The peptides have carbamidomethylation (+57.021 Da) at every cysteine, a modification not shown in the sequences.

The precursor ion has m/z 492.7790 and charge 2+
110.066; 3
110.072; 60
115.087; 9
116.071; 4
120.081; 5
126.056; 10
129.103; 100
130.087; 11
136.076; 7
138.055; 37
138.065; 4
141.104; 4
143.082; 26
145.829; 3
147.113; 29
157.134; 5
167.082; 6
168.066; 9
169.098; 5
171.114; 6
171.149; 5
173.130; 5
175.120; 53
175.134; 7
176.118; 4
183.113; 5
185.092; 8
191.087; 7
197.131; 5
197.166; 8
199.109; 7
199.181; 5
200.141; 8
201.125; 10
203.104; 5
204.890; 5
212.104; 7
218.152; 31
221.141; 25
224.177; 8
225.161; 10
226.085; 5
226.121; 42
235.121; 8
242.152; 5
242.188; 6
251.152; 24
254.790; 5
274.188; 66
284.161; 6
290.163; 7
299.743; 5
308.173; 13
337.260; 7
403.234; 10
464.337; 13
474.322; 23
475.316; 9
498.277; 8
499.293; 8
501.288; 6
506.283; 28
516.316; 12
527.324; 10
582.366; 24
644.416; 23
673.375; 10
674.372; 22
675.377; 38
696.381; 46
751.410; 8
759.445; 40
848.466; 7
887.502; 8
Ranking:
#1 PQDKLEVR (very high, 99%)
Modifications: none
Chemical formula: C42H73N13O14
Calculated mass: 983.5400 Da
Intensity explained: 24%
Observed mass: 983.543 Da
Ions assigned: y1+ = 175.120 | b2+ = 226.121 | b4++ = 235.121 | y2+ = 274.188 | y3+ = 403.234 | y4-NH3+ = 499.293 | y4+ = 516.316 | y5+ = 644.416 | y6+ = 759.445 | y7+ = 887.502

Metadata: Biological source: Homo sapiens. Enzyme used for proteolysis: trypsin. The technique used to fragment the peptides was HCD.